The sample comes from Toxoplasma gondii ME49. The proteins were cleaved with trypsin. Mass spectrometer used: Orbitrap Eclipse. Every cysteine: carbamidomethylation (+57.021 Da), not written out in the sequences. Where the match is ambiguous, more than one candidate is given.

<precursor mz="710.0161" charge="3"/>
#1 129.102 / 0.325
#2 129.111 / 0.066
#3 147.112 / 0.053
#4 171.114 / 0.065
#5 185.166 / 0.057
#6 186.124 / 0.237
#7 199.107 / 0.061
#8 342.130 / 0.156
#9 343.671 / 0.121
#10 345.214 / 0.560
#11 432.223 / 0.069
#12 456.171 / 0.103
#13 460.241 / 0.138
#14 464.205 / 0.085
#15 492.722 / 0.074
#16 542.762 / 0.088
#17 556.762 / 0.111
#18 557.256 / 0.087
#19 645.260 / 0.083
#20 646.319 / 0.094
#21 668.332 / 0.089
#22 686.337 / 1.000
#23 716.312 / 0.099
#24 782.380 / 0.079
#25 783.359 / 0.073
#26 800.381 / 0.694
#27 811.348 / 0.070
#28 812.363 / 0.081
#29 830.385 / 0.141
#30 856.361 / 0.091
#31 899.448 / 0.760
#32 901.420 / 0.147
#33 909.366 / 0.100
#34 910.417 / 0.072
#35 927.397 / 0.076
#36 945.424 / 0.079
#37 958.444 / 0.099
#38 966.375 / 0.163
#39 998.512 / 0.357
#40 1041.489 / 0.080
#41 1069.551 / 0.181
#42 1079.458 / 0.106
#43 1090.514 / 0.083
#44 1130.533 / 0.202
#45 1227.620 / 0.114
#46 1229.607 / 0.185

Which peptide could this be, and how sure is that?
GKPTAGSCAAGTAVVNPEDPTK
Certainty: 0.99

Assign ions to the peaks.
  686.337 y6
  899.448 y8
  800.381 y7
  345.214 y3
  998.512 y9
  129.102 y1-H2O
  186.124 b2
  1130.533 b13
  1229.607 b14
  1069.551 y10
  342.130 internal PED
  901.420 b10
  830.385 b9
  460.241 y4
  343.671 y6²⁺
  1227.620 y12
  556.762 b13-H2O²⁺
  456.171 internal NPED
  958.444 b11
  668.332 y6-H2O
  557.256 b13-NH3²⁺
  812.363 b9-H2O
  1041.489 b12-H2O
  783.359 y7-NH3
  171.114 internal AV
  199.107 internal PT
  147.112 y1

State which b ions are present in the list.
b2, b9, b10, b11, b13 and b14.

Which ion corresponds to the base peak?
The identity of the m/z 686.337 peak is y6: the last 6 residues (PEDPTK), charge 1+.

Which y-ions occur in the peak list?
y1, y3, y4, y6, y7, y8, y9, y10 and y12.

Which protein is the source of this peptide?
Uncharacterized protein (TGME49_263080, A0A125YLI0), residues 32 to 53.